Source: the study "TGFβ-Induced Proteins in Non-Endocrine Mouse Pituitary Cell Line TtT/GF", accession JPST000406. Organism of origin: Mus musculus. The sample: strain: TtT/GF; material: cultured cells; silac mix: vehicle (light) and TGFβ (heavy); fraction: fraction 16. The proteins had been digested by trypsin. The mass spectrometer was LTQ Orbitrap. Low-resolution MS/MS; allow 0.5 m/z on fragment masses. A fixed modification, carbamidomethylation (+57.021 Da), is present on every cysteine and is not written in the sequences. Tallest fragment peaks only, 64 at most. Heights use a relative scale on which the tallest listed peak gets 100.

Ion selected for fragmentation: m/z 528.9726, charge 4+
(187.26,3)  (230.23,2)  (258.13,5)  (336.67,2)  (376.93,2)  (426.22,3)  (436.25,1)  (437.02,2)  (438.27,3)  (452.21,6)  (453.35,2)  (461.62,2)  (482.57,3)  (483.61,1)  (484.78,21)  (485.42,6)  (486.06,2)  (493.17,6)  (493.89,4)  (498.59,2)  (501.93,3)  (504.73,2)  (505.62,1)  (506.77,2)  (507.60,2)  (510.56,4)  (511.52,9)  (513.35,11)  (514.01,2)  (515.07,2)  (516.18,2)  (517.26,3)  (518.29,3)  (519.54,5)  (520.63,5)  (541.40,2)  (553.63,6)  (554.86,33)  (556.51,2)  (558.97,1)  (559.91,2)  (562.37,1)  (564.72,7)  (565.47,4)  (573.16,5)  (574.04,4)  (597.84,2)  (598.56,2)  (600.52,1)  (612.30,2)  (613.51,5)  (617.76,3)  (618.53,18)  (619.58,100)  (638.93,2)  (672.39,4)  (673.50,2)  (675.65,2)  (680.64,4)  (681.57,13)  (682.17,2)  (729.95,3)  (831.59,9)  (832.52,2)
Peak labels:
b2	258.13
y3	438.27
b4	452.21
b4+i	453.35
y8²⁺	484.78
b8²⁺	493.17
y13³⁺	554.86
b9²⁺	573.16
y15³⁺	619.58
y5	672.39
y5+i	673.50
y16³⁺	681.57
y13²⁺	831.59
Plausible peptides:
  AWGHPCEM(ox)CPAQPHPCR(+6) (confidence 0.85)
  AWGHP(ox)CEMCPAQPHPCR(+6) (confidence 0.15)
Elemental formula: C81[13C]6H127N29O25S4
Precursor error: -1.4 ppm
Cleavages seen: 7 of 16
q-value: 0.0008
From protein: Fibrillin-1 (Fbn1, Q61554)
Precursor neutral mass: 2111.861 Da
Residues whose order the peaks leave open: G3-H4, P5-M8, P10-Q12, P13-H14, P15-R17